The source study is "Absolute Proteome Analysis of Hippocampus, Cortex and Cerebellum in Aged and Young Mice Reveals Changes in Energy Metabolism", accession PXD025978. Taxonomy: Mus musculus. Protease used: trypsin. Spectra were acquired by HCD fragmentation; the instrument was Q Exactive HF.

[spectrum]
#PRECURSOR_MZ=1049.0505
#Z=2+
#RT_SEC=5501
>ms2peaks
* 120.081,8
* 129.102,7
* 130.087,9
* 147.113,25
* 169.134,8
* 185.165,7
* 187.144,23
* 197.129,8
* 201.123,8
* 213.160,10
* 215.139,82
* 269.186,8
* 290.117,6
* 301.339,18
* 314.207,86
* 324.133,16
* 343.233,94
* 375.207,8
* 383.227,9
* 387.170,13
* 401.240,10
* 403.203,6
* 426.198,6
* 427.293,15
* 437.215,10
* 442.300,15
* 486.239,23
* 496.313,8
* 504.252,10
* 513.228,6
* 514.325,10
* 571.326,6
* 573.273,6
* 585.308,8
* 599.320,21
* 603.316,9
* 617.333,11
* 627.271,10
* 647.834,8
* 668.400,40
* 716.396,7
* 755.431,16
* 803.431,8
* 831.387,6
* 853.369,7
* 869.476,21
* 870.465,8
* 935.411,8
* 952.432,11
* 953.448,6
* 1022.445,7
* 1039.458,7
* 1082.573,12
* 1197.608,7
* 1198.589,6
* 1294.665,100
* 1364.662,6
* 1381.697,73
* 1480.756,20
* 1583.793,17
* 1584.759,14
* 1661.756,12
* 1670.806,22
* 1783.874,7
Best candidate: TLVLSCVSPDNVNSPEVPVK (confidence 99%)
PTMs: none
Calculated mass: 2096.0824 Da
Error: +1.9 ppm
Matched intensity: 75%
Protein match: Plexin-A4 (Plxna4, Q80UG2)
Protein positions: 1498-1517
Measured neutral mass: 2096.086 Da
Assignments:
y12 1294.67
y3 343.23
b3 314.21
b2 215.14
y13 1381.70
y6 668.40
y1 147.11
a2 187.14
y16 1670.81
y8 869.48
y14 1480.76
y15 1583.79
y7 755.43
b4 427.29
y4 442.30
int CVSP 387.17
y10 1082.57
b6 617.33
int LV 213.16
b5 514.33
int PDNVNS 627.27
y1-NH3 130.09
b2-H2O 197.13
int LS 201.12
b5-H2O 496.31
b8 803.43
y12(2+) 647.83
y17 1783.87
b7 716.40
y1-H2O 129.10
y11 1197.61
int LV-CO 185.17
y13-NH3 1364.66
int SCV 290.12
int VLSC 403.20
int PDNV 426.20